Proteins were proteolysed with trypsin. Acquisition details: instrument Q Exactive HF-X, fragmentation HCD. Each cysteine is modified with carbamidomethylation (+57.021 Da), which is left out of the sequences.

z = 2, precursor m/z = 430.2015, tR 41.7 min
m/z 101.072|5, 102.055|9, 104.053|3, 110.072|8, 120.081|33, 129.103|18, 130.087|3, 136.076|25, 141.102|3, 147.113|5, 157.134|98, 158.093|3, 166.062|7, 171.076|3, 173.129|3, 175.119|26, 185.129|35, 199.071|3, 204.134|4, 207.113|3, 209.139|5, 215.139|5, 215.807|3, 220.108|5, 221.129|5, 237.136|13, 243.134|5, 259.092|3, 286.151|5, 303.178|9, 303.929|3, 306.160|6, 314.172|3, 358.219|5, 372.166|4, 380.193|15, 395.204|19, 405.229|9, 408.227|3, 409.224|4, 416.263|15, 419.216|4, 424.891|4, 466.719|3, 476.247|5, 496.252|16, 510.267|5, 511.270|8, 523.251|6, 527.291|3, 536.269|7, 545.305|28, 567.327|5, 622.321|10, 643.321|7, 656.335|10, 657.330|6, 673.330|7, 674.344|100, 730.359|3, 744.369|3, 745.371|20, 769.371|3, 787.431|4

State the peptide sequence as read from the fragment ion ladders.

The precursor ion at m/z 430.2015 carries charge 2+, so its neutral mass is 858.388 Da.

y ions, from the C-terminus, starting at water plus a proton (19.018):
y1 175.119: +156.101 = R
y3 395.204: +220.085 = possibly G + Y (order not shown)
y4 496.252: +101.048 = T
y5 643.321: +147.069 = F
y6 730.359: +87.038 = S
Interval from the last y ion to the full peptide (MH+): 129.04 = E

Sequence with mass gaps: ESFT{220.085}R.

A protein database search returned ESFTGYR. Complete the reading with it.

GY weighs 220.085, for the gap of 220.085.
Peptide mass: 858.387 Da (calculated).

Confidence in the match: 0.99
Explained peaks: 102.055 is a1, 120.081 is Imm-F, 136.076 is Imm-Y, 158.093 is y1-NH3, 175.119 is y1, 199.071 is b2-H2O, 395.204 is y3, 496.252 is y4, 643.321 is y5, 730.359 is y6